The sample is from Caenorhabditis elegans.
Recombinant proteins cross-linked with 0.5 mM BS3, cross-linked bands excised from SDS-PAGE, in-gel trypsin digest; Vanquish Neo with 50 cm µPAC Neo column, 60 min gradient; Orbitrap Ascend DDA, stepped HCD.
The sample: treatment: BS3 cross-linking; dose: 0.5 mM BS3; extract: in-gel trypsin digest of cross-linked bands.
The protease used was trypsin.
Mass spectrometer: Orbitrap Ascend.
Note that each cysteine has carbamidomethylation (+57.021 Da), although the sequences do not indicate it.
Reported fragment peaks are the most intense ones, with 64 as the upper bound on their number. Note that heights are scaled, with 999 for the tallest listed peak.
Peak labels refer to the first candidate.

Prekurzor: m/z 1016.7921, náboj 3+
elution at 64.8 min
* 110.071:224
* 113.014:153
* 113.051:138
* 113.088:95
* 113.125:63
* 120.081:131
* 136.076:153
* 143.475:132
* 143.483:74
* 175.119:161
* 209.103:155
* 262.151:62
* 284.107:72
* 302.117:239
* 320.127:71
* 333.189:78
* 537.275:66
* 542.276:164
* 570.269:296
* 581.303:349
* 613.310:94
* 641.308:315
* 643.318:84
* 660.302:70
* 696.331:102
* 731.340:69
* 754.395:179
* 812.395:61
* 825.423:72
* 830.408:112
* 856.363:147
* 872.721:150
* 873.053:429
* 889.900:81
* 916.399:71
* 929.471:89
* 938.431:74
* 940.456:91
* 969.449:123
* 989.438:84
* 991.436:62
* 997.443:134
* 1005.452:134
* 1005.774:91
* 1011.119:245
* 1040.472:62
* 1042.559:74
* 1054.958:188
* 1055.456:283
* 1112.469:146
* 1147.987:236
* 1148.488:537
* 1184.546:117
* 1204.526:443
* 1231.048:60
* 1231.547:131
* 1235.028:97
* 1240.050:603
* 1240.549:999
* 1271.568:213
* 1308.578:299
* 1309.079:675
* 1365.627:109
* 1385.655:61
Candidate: no peptide assigned
Measured neutral mass: 3047.354 Da